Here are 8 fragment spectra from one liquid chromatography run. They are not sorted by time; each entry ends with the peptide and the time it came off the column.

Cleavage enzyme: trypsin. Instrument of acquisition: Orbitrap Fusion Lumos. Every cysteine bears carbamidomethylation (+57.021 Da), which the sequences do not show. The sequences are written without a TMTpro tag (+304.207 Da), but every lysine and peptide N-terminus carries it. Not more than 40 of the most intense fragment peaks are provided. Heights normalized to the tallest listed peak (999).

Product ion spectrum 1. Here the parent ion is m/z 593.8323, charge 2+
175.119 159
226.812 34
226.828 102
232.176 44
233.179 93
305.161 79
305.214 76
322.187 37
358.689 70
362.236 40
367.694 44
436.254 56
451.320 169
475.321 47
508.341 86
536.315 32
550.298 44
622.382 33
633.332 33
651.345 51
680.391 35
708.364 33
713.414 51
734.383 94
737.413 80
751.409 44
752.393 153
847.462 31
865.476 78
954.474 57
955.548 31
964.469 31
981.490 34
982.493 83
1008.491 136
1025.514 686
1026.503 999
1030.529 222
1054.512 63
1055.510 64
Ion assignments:
y1+: 175.12
b4+: 752.39
b4-H2O+: 734.38
y2-NH3+: 305.16
b5+: 865.48
cleaved tag: 305.21
b1+: 436.25
b3+: 651.35
y6+: 751.41
y6-NH3++: 367.69
b2+: 550.30
y2+: 322.19
b3-H2O+: 633.33
y4+: 536.32
b5-H2O+: 847.46
Best match: MNTTLFR
Confidence: 99%
Runners-up: none found
RT (min): 63.1

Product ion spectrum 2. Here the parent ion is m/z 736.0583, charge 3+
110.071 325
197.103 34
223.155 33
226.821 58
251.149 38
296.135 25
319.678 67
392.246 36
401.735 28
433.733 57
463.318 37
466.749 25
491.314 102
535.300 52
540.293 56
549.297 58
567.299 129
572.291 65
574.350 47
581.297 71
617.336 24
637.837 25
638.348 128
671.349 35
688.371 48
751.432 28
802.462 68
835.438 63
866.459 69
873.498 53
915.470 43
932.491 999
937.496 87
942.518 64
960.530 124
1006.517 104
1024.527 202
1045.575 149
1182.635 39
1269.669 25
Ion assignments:
y8+: 932.49
Imm-H: 110.07
b7+: 1024.53
y9+: 1045.58
b3+: 638.35
b7-CH4SO+: 960.53
b7-H2O+: 1006.52
b2+: 491.31
b6+: 937.50
b8++: 581.30
b5+: 866.46
b5-CH4SO+: 802.46
b8-H2O++: 572.29
y7+: 835.44
b6-CH4SO+: 873.50
y6+: 688.37
b3-CH4SO+: 574.35
y8-NH3+: 915.47
y10+: 1182.64
HL internal: 251.15
a2+: 463.32
b1+: 392.25
y6-NH3+: 671.35
HL-CO internal: 223.16
b4+: 751.43
y11+: 1269.67
y8++: 466.75
ASH internal: 296.14
b9++: 637.84
y5+: 617.34
Best match: SVM(ox)IDASHLPFAQNISR
Confidence: 99%
Runners-up: none found
RT (min): 72.2

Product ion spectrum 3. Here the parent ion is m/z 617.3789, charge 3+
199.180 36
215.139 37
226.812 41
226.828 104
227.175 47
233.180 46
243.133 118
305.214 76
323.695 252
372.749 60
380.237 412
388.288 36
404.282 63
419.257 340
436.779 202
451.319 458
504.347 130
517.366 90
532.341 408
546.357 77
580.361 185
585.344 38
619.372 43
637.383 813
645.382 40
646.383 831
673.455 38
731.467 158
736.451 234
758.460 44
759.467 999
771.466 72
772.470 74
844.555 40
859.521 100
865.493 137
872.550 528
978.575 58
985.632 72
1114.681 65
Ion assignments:
b4+: 759.47
b3+: 646.38
y3+: 637.38
b5+: 872.55
y1+: 451.32
b2+: 532.34
b1+: 419.26
y4+: 736.45
y2+: 580.36
a4+: 731.47
y5+: 865.49
a2+: 504.35
LE internal: 243.13
cleaved tag: 305.21
b6+: 985.63
b7+: 1114.68
y6+: 978.58
LL internal: 227.18
y3-H2O+: 619.37
a5+: 844.56
LE-CO internal: 215.14
LL-CO internal: 199.18
Best match: NLNLLLEVGEK
Confidence: 99%
Runners-up: none found
RT (min): 85.9

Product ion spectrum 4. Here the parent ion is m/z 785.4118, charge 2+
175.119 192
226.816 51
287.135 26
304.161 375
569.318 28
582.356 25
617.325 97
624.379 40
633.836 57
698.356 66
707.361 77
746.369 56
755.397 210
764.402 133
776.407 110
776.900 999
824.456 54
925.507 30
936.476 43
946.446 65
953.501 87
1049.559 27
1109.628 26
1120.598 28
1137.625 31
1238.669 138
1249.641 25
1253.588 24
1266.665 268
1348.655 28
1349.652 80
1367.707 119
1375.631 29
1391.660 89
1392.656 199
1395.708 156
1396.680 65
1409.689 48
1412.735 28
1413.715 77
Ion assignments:
precursor-NH3++: 776.90
y2+: 304.16
b8+: 1266.67
y1+: 175.12
b9+: 1395.71
a8+: 1238.67
a9+: 1367.71
precursor-H2O++: 776.41
y5+: 617.33
b5+: 953.50
b9++: 698.36
y8+: 946.45
b8++: 633.84
y6+: 746.37
b4+: 824.46
b5-NH3+: 936.48
b2+: 624.38
b7+: 1137.63
a5+: 925.51
b7++: 569.32
b7-NH3+: 1120.60
b6-NH3+: 1049.56
y2-NH3+: 287.14
a7+: 1109.63
b8-NH3+: 1249.64
Best match: YRAEELAEER
Confidence: 99%
Runners-up: none found
RT (min): 41.6

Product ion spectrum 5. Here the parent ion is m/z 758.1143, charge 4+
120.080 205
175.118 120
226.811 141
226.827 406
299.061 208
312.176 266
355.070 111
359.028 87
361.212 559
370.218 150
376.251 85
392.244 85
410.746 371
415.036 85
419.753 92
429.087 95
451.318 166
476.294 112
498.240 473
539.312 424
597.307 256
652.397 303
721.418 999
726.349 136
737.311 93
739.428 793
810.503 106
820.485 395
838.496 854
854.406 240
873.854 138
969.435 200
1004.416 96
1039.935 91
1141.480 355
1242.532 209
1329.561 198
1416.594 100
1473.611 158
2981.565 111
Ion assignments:
b4-H2O+: 721.42
b5+: 838.50
b4+: 739.43
y4+: 498.24
b2+: 539.31
b5-H2O+: 820.49
y10+: 1141.48
b3+: 652.40
y2+: 312.18
y5+: 597.31
y7+: 854.41
y11+: 1242.53
Imm-F: 120.08
y8+: 969.44
y12+: 1329.56
y14+: 1473.61
y17++: 873.85
y6+: 726.35
y1+: 175.12
a5+: 810.50
y13+: 1416.59
y20++: 1004.42
y14++: 737.31
y21++: 1039.94
b1+: 392.24
Best match: SFISVIAGGFGTDGSSTGDDQEVGEHR
Confidence: 99%
Runners-up: none found
RT (min): 84.3

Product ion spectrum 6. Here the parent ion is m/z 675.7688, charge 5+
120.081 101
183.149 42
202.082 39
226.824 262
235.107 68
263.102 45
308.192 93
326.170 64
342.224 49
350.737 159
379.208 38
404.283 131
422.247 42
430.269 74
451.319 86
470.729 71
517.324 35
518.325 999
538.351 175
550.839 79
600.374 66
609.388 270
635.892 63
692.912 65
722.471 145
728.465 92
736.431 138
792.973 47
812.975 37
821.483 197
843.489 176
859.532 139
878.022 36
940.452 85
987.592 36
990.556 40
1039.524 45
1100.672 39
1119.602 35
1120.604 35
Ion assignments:
b2+: 518.33
y3+: 609.39
y13++: 821.48
b5+: 843.49
y2+: 538.35
y4+: 722.47
y5+: 859.53
y11++: 736.43
b1+: 404.28
Imm-F: 120.08
b4+: 728.47
y1+: 451.32
y7++: 550.84
y5++: 430.27
DF-CO internal: 235.11
y8++: 600.37
y10++: 692.91
PID internal: 326.17
y9++: 635.89
y12++: 792.97
DF internal: 263.10
b6+: 990.56
NS internal: 202.08
y7+: 1100.67
LQH internal: 379.21
y13-NH3++: 812.98
y6+: 987.59
y14++: 878.02
b7+ isotope: 1120.60
b7+: 1119.60
Best match: VNPIDFENSEGNLGLSNAVLQHLASK
Confidence: 99%
Runners-up: none found
RT (min): 87.0

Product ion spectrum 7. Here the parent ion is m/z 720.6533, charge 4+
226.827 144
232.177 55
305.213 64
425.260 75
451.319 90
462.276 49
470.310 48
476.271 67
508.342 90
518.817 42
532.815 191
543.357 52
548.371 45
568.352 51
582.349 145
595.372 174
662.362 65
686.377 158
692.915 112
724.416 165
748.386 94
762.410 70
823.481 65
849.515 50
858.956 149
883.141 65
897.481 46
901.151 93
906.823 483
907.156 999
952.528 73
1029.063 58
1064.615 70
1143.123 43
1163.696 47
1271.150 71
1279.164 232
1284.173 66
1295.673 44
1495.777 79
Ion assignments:
b6++: 532.82
y3+: 595.37
y4+: 724.42
b12+++: 686.38
y10++: 858.96
b7++: 582.35
y7++: 692.92
b10++: 748.39
y2+: 508.34
y1+: 451.32
b10+: 1495.78
y6+: 952.53
b6+: 1064.62
b14+++: 762.41
b5++: 476.27
y5+: 823.48
b8++: 662.36
cleaved tag: 305.21
b12++: 1029.06
b2-NH3+: 543.36
y7+++: 462.28
b7+: 1163.70
b14++: 1143.12
Best match: RVPYMLVCGDKEVESGK
Confidence: 99%
Runners-up: none found
RT (min): 65.1

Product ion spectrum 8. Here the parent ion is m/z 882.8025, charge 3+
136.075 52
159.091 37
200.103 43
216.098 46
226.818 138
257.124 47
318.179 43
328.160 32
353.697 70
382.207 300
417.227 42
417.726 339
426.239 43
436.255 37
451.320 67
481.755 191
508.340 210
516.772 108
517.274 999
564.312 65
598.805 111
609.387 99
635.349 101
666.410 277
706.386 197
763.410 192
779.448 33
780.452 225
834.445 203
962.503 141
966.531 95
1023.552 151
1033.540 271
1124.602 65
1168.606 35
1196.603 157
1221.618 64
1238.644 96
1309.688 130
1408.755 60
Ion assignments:
y4+: 666.41
b8+: 1033.54
y5+: 780.45
y2+: 508.34
b6+: 834.45
b4+: 706.39
b5+: 763.41
b9+: 1196.60
y7+: 1023.55
b7+: 962.50
b10+: 1309.69
b3+: 635.35
y3+: 609.39
y9+: 1238.64
y6+: 966.53
y1+: 451.32
b2+: 564.31
y8+: 1124.60
y9-NH3+: 1221.62
b11+: 1408.76
Imm-Y: 136.08
GAQ internal: 257.12
NT internal: 216.10
QA internal: 200.10
Imm-W: 159.09
b1+: 436.26
a9+: 1168.61
QAAG internal: 328.16
Best match: MQAAGAQAYLVNTGWNGTGK
Confidence: 99%
Runners-up: none found
RT (min): 73.6